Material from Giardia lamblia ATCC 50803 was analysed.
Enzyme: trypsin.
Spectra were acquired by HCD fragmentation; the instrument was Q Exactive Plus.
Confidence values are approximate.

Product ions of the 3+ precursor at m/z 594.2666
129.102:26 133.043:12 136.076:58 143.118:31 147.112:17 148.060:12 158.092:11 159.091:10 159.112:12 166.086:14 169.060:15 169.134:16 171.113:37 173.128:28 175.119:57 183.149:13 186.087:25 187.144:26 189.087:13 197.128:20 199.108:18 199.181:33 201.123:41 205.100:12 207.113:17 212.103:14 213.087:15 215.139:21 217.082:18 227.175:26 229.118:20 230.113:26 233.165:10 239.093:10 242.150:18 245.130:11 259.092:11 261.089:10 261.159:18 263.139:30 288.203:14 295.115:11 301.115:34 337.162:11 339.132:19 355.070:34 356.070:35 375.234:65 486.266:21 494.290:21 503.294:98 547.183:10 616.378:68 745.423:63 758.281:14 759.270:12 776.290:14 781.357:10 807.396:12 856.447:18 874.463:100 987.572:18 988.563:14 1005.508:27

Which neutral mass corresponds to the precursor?
1779.778 Da, obtained as 3 × (m/z − 1.00728).

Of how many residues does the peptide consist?
Its length is 15 residues.

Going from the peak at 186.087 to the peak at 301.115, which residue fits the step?
The residue matching the gap of 115.028 is aspartate (D), residue mass 115.027.

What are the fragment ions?
y1 +R at 175.119 | y2 +L at 288.203 | y3 +S at 375.234 | y4 +Q at 503.294 | y5 +L at 616.378 | y6 +E at 745.423 | y7 +E at 874.463 | y8 +M at 1005.508 | b2 +AN at 186.087 | b3 +D at 301.115 | b5 +MD at 547.183 | b7 +QT at 776.290 | y4-NH3 at 486.266 | y7-H2O at 856.447 | b2-NH3 at 169.060 | b7-H2O at 758.281 | a2 at 158.092 | internal SL-CO at 173.128 | internal SL at 201.123 | internal QT-H2O at 212.103 | internal QT at 230.113 | internal LQ at 242.150 | internal EE at 259.092 | internal ME at 261.089

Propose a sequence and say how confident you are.
ANDMDQTMEELQSLR
Conf.: confident, 99%
Not ruled out: n/a

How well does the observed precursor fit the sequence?
The m/z calculates to 594.2662, so the error is +0.7 ppm.

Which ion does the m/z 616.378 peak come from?
The peak at m/z 616.378 is y5: the last 5 residues (LQSLR), charge 1+.

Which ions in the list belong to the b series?
b2, b3, b5 and b7.